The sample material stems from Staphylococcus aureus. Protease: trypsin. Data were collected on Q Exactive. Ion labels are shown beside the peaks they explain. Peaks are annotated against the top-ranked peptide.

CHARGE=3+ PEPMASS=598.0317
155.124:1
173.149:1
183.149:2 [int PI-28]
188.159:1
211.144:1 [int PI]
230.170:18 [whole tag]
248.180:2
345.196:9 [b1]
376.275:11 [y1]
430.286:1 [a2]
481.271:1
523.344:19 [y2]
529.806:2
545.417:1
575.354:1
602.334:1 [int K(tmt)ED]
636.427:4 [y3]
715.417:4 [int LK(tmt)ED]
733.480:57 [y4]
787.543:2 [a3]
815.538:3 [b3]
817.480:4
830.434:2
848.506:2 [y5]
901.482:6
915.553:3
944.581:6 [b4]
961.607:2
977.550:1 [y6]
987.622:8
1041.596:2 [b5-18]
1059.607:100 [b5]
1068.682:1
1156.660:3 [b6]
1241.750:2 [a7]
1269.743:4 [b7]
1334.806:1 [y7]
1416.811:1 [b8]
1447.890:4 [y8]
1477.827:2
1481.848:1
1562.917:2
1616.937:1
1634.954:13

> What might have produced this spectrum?
#1 (tmt)-DLK(tmt)EDPIFK(tmt), probability 0.99

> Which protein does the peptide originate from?
Chromosomal replication initiator protein DnaA (dnaA, P68867), residues 432 to 440; it is shared, with other genes numbering 1.